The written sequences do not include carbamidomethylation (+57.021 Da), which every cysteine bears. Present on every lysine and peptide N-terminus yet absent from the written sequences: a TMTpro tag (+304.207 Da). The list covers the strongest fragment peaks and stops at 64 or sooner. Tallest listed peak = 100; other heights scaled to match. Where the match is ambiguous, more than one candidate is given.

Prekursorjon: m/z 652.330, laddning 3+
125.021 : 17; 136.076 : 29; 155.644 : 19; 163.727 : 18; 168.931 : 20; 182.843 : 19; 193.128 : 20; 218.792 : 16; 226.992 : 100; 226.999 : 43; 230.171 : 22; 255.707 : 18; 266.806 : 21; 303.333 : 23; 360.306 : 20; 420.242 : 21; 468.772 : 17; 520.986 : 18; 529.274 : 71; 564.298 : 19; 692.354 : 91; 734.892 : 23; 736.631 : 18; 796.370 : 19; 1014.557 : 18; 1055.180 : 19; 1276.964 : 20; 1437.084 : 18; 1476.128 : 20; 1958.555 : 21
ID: DSGQLTDEYLPEQR [good, 90%]
Elemental formula: C77[13C]7H132N20[15N]2O31 | Theoretical neutral mass: 1953.9604 Da | Explained intensity: 28% | Backbone bonds with an ion: 4 of 13 | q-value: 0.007
Ion assignments:
125.021 : 17 unassigned; 136.076 : 29 Y immonium; 155.644 : 19 unassigned; 163.727 : 18 unassigned; 168.931 : 20 unassigned; 182.843 : 19 unassigned; 193.128 : 20 unassigned; 218.792 : 16 unassigned; 226.992 : 100 unassigned; 226.999 : 43 unassigned; 230.171 : 22 unassigned; 255.707 : 18 unassigned; 266.806 : 21 unassigned; 303.333 : 23 unassigned; 360.306 : 20 unassigned; 420.242 : 21 b1; 468.772 : 17 unassigned; 520.986 : 18 unassigned; 529.274 : 71 y4; 564.298 : 19 b3; 692.354 : 91 b4; 734.892 : 23 unassigned; 736.631 : 18 unassigned; 796.370 : 19 unassigned; 1014.557 : 18 unassigned; 1055.180 : 19 unassigned; 1276.964 : 20 unassigned; 1437.084 : 18 unassigned; 1476.128 : 20 unassigned; 1958.555 : 21 unassigned

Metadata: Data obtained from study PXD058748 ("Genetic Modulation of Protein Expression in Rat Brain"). Origin (species): Rattus norvegicus. Sample details: material: whole brain. Digestion: trypsin. The fragmentation method was HCD, and the measurements were made on Orbitrap Fusion.